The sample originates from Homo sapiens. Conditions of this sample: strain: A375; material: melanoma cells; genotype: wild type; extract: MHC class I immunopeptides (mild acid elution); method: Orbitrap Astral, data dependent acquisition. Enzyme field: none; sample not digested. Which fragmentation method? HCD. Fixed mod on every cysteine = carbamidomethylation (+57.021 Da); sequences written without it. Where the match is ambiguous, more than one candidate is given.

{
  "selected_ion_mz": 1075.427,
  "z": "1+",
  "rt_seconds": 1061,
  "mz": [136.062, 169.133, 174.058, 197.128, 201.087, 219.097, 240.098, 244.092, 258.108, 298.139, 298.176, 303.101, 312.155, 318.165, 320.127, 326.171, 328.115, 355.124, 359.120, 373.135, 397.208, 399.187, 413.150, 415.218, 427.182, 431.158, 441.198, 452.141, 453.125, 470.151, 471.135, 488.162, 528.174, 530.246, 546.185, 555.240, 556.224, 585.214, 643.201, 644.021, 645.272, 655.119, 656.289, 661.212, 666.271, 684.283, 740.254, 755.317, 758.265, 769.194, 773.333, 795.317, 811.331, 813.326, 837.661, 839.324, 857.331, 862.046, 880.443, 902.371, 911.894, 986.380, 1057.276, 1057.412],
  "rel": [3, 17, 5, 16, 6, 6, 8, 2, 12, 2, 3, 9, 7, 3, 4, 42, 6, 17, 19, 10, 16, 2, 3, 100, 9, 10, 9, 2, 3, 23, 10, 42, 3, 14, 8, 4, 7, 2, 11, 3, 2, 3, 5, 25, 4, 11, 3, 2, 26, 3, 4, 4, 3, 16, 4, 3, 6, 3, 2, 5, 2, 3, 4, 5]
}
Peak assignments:
mz,ion
219.097,y_2
318.165,y_3
415.218,y_4
530.246,y_5
645.272,y_6
773.333,y_7
902.371,y_8
174.058,b_1
303.101,b_2
431.158,b_3
546.185,b_4
661.212,b_5
758.265,b_6
857.331,b_7
986.380,b_8
201.087,y_2-H2O
397.208,y_4-H2O
755.317,y_7-H2O
528.174,b_4-H2O
643.201,b_5-H2O
740.254,b_6-H2O
839.324,b_7-H2O
1057.412,precursor-H2O
169.133,int PV-CO
197.128,int PV
240.098,int EQ-H2O
244.092,int QD
258.108,int EQ
312.155,int DPV
326.171,int PVE
328.115,int DDP
355.124,int EQD-H2O
359.120,int QDD
373.135,int EQD
427.182,int DDPV
441.198,int DPVE
488.162,int EQDD
Peptide matches:
1) (+42.01)-MEQDDPVEA	secure
Theoretical neutral mass: 1074.4176 Da; Matched intensity: 79%; Bond coverage: 8 of 8; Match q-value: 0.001; Species: Homo sapiens; Neutral mass: 1074.420 Da; Residues whose order the peaks leave open: none